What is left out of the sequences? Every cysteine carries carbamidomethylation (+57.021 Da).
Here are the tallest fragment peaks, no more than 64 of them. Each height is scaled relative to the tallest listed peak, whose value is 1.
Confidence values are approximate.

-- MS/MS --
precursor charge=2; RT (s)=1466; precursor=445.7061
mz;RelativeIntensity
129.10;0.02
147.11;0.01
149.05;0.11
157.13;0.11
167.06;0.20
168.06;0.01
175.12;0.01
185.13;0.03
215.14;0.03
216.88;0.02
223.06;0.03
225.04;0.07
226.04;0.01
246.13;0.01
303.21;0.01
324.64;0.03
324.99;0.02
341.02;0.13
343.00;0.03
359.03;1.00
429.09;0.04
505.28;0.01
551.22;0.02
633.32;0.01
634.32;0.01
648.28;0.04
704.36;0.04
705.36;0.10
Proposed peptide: EIPSCER (confidence 0.90)
Modified residues: only the fixed ones
Molecular formula: C35H59N11O14S
Calculated monoisotopic mass: 889.3964 Da
Error: +1.4 ppm
Bond coverage: 3 of 6
Observed mass: 889.398 Da
Stretches of unproven order: E1-I2, S4-E6
Assigned peaks: 175.12 is y1; 215.14 is a2; 324.64 is y5++; 551.22 is y4; 648.28 is y5

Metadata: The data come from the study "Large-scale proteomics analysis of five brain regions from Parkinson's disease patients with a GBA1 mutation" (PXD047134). Sample from Homo sapiens. Sample details: material: brain tissue; clinical group: idiopathic Parkinson's disease. Digestion protease: trypsin. These are HCD spectra acquired on Q Exactive HF.